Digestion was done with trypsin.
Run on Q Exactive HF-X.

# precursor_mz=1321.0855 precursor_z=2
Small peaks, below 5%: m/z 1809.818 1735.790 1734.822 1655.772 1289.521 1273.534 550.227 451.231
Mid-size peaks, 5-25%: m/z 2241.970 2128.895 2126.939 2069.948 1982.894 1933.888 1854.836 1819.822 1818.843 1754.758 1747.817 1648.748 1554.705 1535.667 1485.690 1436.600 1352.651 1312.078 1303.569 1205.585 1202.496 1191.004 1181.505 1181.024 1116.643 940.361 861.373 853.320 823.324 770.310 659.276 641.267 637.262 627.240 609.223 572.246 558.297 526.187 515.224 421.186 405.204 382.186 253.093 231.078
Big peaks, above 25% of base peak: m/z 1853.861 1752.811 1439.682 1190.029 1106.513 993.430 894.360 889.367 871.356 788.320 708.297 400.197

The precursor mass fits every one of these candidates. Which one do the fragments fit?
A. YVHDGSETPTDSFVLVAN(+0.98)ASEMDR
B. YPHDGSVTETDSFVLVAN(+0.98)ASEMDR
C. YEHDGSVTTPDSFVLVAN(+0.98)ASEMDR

YVHDGSETPTDSFVLVAN(+0.98)ASEMDR, listed as A. b and y ions matched to peaks: 34 for A, 21 for B and 24 for C.

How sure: 99%
Ion assignments: 253.09 = internal HD | 382.19 = b3-H2O | 400.20 = b3 | 421.19 = y3 | 515.22 = b4 | 550.23 = y4 | 572.25 = b5 | 637.26 = y5 | 641.27 = b6-H2O | 659.28 = b6 | 708.30 = y6 | 770.31 = b7-H2O | 788.32 = b7 | 823.32 = y7 | 861.37 = a8 | 871.36 = b8-H2O | 889.37 = b8 | 894.36 = y8 | 993.43 = y9 | 1106.51 = y10 | 1181.02 = y22-H2O++ | 1181.51 = y22-NH3++ | 1190.03 = y22++ | 1202.50 = b11 | 1205.59 = y11 | 1289.52 = b12 | 1312.08 = prec-H2O++ | 1352.65 = y12 | 1436.60 = b13 | 1439.68 = y13 | 1535.67 = b14 | 1554.71 = y14 | 1648.75 = b15 | 1655.77 = y15 | 1735.79 = y16-NH3 | 1747.82 = b16 | 1752.81 = y16 | 1818.84 = b17 | 1853.86 = y17 | 1933.89 = b18 | 1982.89 = y18 | 2069.95 = y19 | 2126.94 = y20 | 2241.97 = y21